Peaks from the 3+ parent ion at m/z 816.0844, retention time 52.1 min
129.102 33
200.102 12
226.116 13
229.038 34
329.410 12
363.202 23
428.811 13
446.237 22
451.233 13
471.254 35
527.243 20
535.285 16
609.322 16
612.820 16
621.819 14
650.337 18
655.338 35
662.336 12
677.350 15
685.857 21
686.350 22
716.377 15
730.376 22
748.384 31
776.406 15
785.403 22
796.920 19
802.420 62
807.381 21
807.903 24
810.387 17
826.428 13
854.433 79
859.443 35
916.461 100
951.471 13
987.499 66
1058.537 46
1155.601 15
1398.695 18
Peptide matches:
- AQKPSQDVPPPATAAAGGPPHPQLN - 90%
Elemental formula: C107H168N32O34
Mass error: -3.6 ppm
Share of listed intensity explained: 66%
Backbone bonds with an ion: 10 of 24
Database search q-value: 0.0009
Protein: Synapsin-1 (SYN1, P17600)
Neutral mass: 2445.231 Da
Peaks accounted for: 916.461 = y9 | 854.433 = b8 | 987.499 = y10 | 802.420 = y7 | 1058.537 = y11 | 859.443 = y8 | 471.254 = y4 | 748.384 = y16^2 | 363.202 = internal PPPA | 730.376 = b15^2 | 686.350 = b14-NH3^2 | 785.403 = y7-NH3 | 685.857 = b14-H2O^2 | 527.243 = internal PSQDV | 796.920 = y17^2 | 1398.695 = y15 | 650.337 = b13-H2O^2 | 535.285 = internal PPPATA | 226.116 = internal PQ | 951.471 = b9 | 200.102 = b2

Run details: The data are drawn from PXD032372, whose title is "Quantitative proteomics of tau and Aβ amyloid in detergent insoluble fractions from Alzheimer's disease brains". Species: Homo sapiens. Sample details: material: frontal cortex; clinical group: Alzheimer's disease. Cleavage enzyme: Lys-N. Acquisition: HCD on Orbitrap Eclipse.